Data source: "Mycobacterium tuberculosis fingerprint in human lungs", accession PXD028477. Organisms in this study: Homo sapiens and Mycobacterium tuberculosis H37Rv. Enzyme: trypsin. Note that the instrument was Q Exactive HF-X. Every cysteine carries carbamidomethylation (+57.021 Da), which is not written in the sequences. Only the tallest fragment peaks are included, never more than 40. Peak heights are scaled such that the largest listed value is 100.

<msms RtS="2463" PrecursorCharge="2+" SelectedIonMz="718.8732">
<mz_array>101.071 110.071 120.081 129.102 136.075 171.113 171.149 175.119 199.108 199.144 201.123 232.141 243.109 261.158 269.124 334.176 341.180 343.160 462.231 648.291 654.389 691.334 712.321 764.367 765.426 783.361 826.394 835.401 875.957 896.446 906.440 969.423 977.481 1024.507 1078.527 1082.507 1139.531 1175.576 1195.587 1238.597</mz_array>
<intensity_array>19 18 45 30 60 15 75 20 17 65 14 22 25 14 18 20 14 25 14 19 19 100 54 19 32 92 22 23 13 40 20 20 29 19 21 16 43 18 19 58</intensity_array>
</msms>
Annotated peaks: 175.119 -> y1 +R, 232.141 -> y2 +G, 462.231 -> y4 +TE, 712.321 -> y6 +SY, 783.361 -> y7 +A, 896.446 -> y8 +I, 1024.507 -> y9 +Q, 1139.531 -> y10 +D, 1238.597 -> y11 +V, 199.144 -> b2 +VV, 654.389 -> b6, 171.149 -> a2, 343.160 -> int VDQ, 101.071 -> Q immonium, 136.075 -> Y immonium
Ranked matches:
  VVVDQIASYTEGR	0.99
PTMs: none
Elemental formula: C62H101N17O22
Calculated monoisotopic mass: 1435.7307 Da
Precursor error: +0.8 ppm
Explained intensity: 51%
Cleavages seen: 9 of 12
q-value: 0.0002
Taxon: Mycobacterium tuberculosis
Stretches of unproven order: S8-Y9, T10-E11